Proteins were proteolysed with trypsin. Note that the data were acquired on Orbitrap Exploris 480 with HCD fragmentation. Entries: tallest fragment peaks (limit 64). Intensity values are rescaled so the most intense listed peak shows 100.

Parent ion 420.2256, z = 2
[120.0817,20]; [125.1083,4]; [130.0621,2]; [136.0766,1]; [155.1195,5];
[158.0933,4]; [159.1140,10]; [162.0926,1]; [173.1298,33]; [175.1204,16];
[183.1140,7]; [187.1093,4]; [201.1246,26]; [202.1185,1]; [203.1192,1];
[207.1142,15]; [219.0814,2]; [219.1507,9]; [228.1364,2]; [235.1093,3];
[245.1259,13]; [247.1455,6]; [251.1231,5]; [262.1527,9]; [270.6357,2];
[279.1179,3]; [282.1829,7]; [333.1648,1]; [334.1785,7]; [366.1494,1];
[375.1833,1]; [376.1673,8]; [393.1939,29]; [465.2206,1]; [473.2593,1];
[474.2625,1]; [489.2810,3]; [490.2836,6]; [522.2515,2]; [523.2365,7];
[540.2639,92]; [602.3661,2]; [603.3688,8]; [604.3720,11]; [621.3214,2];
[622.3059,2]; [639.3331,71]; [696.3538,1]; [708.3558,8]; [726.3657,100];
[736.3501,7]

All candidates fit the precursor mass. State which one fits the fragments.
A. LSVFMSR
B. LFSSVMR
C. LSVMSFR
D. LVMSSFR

Answer A: LSVFMSR. Matched fragment ions of the b and y series: 8 for A, 2 for B, 6 for C and 2 for D.

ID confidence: 99%
Assigned peaks:
726.3657 y6
540.2639 y4
639.3331 y5
173.1298 a2
393.1939 y3
201.1246 b2
120.0817 imm(F)
175.1204 y1
245.1259 y2-17
159.1140 int. SV-28
262.1527 y2
219.1507 int. VF-28
708.3558 y6-18
376.1673 y3-17
523.2365 y4-17
183.1140 b2-18
282.1829 b3-18
334.1785 int. SVF
247.1455 int. VF
251.1231 int. FM-28
187.1093 int. SV
158.0933 y1-17
279.1179 int. FM
270.6357 y4^2
522.2515 y4-18
621.3214 y5-18
622.3059 y5-17
219.0814 int. MS
366.1494 int. FMS
375.1833 y3-18
465.2206 int. SVFM